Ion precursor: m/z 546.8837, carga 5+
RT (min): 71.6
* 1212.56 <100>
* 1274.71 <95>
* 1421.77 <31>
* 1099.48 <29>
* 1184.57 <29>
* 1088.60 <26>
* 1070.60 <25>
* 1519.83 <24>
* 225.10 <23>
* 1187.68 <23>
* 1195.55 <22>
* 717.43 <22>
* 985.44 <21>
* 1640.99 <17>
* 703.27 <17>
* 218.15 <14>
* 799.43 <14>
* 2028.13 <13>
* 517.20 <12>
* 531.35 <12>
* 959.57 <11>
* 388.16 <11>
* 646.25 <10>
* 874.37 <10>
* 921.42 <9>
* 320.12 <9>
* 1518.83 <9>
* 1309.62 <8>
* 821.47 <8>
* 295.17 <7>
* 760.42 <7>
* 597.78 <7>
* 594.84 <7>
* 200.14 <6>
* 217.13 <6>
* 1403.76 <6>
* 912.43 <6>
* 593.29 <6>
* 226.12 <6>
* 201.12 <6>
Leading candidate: SHYEEGPGKNLPFSVENKWSLLAK (99%)
Modified residues: none; Theoretical neutral mass: 2729.3813 Da; Explained intensity: 78%; Bond coverage: 16 of 23; Measured neutral mass: 2729.382 Da
Interpreted peaks: 200.14 y2-H2O, 201.12 y2-NH3, 218.15 y2, 225.10 b2, 388.16 b3, 517.20 b4, 531.35 y5, 597.78 b11-H2O++, 646.25 b5, 703.27 b6, 717.43 y6, 959.57 y8, 985.44 b9, 1070.60 y9-H2O, 1088.60 y9, 1099.48 b10, 1184.57 a11, 1187.68 y10, 1212.56 b11, 1274.71 y11, 1309.62 b12, 1403.76 y12-H2O, 1421.77 y12, 1518.83 y13, 2028.13 y18

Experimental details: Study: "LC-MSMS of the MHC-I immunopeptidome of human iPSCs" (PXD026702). Biological source: Homo sapiens. Conditions of this sample: strain: Fibro-iPSC; material: cells; treatment: untreated; extract: MHC class I immunoprecipitation (W6/32). The peptides went into the measurement without being digested by a protease. The instrument in this experiment was Q Exactive HF.